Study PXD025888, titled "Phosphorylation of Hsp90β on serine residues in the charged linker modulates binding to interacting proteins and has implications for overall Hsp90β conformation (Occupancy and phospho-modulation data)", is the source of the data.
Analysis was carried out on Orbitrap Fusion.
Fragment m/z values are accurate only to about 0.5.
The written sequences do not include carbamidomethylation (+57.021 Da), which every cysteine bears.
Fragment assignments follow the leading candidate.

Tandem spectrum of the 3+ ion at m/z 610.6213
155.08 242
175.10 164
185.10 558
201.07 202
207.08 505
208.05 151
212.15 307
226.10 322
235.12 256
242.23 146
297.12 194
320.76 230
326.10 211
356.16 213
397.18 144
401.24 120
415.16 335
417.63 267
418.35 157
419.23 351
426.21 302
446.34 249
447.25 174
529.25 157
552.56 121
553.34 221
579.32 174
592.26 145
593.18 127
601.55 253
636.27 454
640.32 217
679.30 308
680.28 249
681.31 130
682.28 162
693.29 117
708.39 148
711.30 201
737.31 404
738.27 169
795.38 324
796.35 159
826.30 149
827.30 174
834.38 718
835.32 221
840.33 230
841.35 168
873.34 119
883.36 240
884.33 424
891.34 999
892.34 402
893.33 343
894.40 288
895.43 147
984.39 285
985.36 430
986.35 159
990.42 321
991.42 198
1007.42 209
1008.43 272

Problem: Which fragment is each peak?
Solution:
  419.23 y3
  579.32 y4
  636.27 y5
  737.31 y6
  834.38 y7
  417.63 y7²⁺
  891.34 y8
  446.34 y8²⁺
  990.42 y9
  708.39 y13²⁺
  415.16 b4
  640.32 b6
  711.30 b7
  840.33 b8
  401.24 y3-H2O
  397.18 b4-H2O
  693.29 b7-H2O
  185.10 y1 or b2
  738.27 y6 isotope
  835.32 y7 isotope
  892.34 y8 isotope
  991.42 y9 isotope

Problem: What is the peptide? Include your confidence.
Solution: PSETPQAEVGPTGCPHR[Label:13C(6)15N(4)]
P(correct): 0.99
Other candidates: nothing close

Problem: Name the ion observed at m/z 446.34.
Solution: m/z 446.34 is identified as y8²⁺, representing the last 8 residues (GPTGCPHR), charge 2+.